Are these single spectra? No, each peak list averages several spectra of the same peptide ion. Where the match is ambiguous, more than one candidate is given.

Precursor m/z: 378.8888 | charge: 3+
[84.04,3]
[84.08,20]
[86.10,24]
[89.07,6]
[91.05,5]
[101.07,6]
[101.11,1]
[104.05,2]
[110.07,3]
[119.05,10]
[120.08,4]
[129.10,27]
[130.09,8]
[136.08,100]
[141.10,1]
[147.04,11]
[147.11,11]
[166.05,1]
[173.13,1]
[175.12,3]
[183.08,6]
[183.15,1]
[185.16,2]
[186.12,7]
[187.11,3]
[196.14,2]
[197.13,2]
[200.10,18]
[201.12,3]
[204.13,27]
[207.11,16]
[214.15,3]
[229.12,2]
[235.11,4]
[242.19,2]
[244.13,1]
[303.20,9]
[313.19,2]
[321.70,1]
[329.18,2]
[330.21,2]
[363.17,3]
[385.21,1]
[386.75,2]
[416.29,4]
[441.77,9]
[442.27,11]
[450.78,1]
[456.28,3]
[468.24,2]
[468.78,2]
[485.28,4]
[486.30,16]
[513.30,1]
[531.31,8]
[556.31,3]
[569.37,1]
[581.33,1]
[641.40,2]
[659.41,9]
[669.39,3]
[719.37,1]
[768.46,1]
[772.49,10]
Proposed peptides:
- YAQIKDIVGK (0.99)
Monoisotopic mass: 1133.6445 Da | Protein: 5-methyltetrahydropteroyltriglutamate--homocysteine methyltransferase (metE, P25665) | Organism: Escherichia coli | Order taken from the database: none
Interpreted peaks: [(84.04, "imm(Q-17)"), (84.08, "imm(K-17)"), (86.10, "imm(L/I)"), (101.07, "imm(Q)"), (101.11, "imm(K)"), (129.10, "y1-18"), (130.09, "y1-17"), (136.08, "imm(Y)"), (147.11, "y1"), (186.12, "y2-18"), (187.11, "y2-17"), (200.10, "int. AQ"), (201.12, "int. DI-28"), (204.13, "y2"), (207.11, "a2"), (229.12, "int. DI"), (235.11, "b2"), (242.19, "int. IK"), (244.13, "int. KD"), (303.20, "y3"), (313.19, "int. AQI"), (321.70, "y6-17^2"), (330.21, "y6^2"), (363.17, "b3"), (385.21, "int. DIVG"), (386.75, "y7^2"), (416.29, "y4"), (441.77, "y8-18^2"), (442.27, "y8-17^2"), (450.78, "y8^2"), (456.28, "int. KDIV"), (485.28, "int. QIKD"), (486.30, "y9^2"), (513.30, "y5-18"), (531.31, "y5"), (641.40, "y6-18"), (659.41, "y6"), (719.37, "b6"), (772.49, "y7")]

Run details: Species: Escherichia coli. The peptide ions were fragmented by HCD.